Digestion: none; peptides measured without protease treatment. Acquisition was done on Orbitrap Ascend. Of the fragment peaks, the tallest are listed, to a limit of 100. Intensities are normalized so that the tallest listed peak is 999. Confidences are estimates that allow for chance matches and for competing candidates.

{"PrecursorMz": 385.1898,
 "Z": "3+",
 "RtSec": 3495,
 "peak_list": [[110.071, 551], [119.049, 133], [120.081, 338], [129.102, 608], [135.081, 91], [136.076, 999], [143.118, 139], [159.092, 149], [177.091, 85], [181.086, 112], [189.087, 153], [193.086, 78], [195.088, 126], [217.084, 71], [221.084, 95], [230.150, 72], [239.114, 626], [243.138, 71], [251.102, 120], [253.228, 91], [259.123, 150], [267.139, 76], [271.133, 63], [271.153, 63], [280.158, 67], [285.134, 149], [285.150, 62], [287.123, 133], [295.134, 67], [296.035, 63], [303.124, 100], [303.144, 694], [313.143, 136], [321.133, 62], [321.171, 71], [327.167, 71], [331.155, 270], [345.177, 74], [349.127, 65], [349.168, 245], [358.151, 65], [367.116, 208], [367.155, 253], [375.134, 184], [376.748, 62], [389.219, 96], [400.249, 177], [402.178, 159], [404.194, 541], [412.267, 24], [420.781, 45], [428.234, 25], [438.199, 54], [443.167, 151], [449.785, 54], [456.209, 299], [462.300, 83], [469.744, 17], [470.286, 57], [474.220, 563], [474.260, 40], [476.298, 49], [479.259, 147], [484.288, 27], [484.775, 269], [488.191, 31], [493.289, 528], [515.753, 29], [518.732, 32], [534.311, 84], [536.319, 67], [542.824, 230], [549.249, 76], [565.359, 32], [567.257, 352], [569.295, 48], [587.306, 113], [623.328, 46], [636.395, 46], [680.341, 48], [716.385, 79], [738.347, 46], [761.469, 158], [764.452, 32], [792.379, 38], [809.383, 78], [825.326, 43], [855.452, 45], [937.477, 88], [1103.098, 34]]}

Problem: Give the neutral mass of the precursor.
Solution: By the relation M = (m/z − 1.00728) × 3, M is 1152.548 Da.

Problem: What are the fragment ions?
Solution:
110.071: immonium H
120.081: immonium F
136.076: immonium Y
189.087: a2
217.084: b2
285.134: y2-H2O
285.150: b5-H2O++
303.144: y2
327.167: b3-H2O
345.177: b3
402.178: int. YTH
404.194: y3
456.209: b4-H2O
474.220: b4
549.249: y4-H2O
567.257: y4
569.295: b5-H2O
587.306: b5
680.341: y5
809.383: y6
937.477: y7

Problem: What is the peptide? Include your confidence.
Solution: DTKEIYTHF
Match confidence: very strong, 99%
Other possibilities: none in contention

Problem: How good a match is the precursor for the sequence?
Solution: The computed m/z is 385.1890; the error is therefore +2.1 ppm.

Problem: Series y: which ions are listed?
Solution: y2, y3, y4, y5, y6 and y7.